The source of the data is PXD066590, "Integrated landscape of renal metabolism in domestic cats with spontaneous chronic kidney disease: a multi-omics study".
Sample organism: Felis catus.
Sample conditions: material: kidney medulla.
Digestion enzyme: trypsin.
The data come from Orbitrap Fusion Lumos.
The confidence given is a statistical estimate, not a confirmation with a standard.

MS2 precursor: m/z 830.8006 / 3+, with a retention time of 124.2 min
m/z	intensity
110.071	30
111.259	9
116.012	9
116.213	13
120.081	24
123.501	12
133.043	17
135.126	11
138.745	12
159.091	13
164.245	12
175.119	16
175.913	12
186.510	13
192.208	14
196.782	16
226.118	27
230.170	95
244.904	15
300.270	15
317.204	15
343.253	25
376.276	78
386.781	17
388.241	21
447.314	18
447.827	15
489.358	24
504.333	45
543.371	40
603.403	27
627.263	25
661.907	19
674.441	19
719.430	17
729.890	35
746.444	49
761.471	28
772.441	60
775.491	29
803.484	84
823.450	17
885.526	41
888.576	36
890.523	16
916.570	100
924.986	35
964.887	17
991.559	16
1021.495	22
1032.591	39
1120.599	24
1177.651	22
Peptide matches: {"[TMT6plex]-LLSPYIPQTQETESAVQK[TMT6plex]": "99%"}
Formula: C106[13C]8H186N24[15N]2O35
Calculated monoisotopic mass: 2489.3783 Da
Precursor mass error: +0.7 ppm
Cleavages seen: 12 of 17
From protein: DMAP1-binding domain-containing protein (DIP2B, A0ABI8AD05)
Position in protein: 48-65
Species: Felis catus
Assigned peaks: 230.17 [whole tag]; 343.25 [b1]; 376.28 [y1]; 504.33 [y2]; 543.37 [b3]; 603.40 [y3]; 674.44 [y4]; 761.47 [y5]; 775.49 [a5]; 803.48 [b5]; 888.58 [a6]; 890.52 [y6]; 916.57 [b6]; 991.56 [y7]; 1120.60 [y8]